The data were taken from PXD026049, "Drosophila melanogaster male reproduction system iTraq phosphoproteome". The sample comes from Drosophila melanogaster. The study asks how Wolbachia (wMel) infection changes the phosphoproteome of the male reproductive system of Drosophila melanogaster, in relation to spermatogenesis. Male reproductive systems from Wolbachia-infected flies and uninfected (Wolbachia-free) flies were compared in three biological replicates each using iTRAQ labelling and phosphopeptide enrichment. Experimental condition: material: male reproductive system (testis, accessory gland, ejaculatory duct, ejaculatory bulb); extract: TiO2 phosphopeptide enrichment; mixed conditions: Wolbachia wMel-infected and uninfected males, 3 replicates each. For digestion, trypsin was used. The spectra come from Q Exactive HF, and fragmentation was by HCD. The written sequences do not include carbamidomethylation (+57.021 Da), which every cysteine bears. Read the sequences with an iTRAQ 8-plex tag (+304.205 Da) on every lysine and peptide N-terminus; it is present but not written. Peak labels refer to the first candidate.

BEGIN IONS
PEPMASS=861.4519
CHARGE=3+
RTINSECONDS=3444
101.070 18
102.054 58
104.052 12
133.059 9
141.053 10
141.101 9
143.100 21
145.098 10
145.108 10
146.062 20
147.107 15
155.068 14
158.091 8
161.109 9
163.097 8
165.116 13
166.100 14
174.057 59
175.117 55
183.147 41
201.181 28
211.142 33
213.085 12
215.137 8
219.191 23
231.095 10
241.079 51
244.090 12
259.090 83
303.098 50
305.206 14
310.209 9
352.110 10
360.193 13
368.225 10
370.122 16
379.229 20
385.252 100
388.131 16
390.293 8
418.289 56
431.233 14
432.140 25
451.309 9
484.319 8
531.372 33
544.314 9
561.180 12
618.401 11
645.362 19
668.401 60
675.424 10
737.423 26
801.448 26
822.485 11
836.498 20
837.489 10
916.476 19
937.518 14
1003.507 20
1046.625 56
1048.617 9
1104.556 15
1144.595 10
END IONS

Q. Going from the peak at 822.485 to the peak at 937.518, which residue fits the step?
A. The separation is 115.033, consistent with aspartate (D) at residue mass 115.027.

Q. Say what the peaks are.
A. 101.070 is Q immonium, 158.091 is y1-NH3, 175.117 is y1, 360.193 is y3, 390.293 is a1, 418.289 is b1, 431.233 is y4, 531.372 is b2, 544.314 is y5, 618.401 is b3, 645.362 is y6, 675.424 is b4, 801.448 is y8, 822.485 is b5, 916.476 is y9, 937.518 is b6, 1003.507 is y10, 1104.556 is y11

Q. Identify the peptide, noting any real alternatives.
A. LISGFDQQDGLTSN(+0.98)GVTLAGQR
Estimated probability: 99%

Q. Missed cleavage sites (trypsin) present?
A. Zero.

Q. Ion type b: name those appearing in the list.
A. b1, b2, b3, b4, b5 and b6.

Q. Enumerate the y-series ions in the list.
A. y1, y3, y4, y5, y6, y8, y9, y10 and y11.

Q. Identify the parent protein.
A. Profilin (chic, P25843), residues 46 to 67.